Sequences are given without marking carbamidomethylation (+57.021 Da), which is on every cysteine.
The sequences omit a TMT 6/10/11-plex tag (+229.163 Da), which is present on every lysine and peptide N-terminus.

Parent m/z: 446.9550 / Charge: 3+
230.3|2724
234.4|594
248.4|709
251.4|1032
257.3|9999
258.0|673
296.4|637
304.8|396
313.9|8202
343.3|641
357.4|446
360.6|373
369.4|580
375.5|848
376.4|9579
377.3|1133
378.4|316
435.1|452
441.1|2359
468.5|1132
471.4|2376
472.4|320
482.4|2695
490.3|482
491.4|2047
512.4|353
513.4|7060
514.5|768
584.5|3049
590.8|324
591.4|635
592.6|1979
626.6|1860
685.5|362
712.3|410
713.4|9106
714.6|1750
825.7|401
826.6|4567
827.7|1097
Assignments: 257.3 [y2²⁺], 313.9 [y3²⁺], 343.3 [b1], 357.4 [b4²⁺], 376.4 [y1], 377.3 [y1+i], 435.1 [y5²⁺], 441.1 [parent-H2O³⁺], 471.4 [b2], 472.4 [b2+i], 482.4 [b6²⁺], 513.4 [y2], 514.5 [y2+i], 584.5 [b3], 626.6 [y3], 713.4 [b4], 714.6 [b4+i], 826.6 [b5], 827.7 [b5+i]
Interpretation: IQLELHK
Probability: 99%
Modifications: only the fixed ones | Chemical formula: C56[13C]8H109N13[15N]2O15 | Precursor mass error: -0.4 ppm | Matched intensity: 80% | Cleavages seen: 6 of 6 | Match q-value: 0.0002 | Source protein: Aminoacyl-histidine dipeptidase (PAPYR_4967, A0ABQ8UIW2) | Precursor neutral mass: 1337.843 Da | Stretches of unproven order: none

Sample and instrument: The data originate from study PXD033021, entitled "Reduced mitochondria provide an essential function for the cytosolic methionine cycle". The sample analysed here came from Paratrimastix pyriformis. Conditions of this sample: material: cells; tmt channels: differential centrifugation subcellular fractions (LOPIT). The enzyme used for digestion was trypsin. Instrument = Orbitrap Fusion; fragmentation = CID. Expect fragment mass errors of up to 0.5 m/z.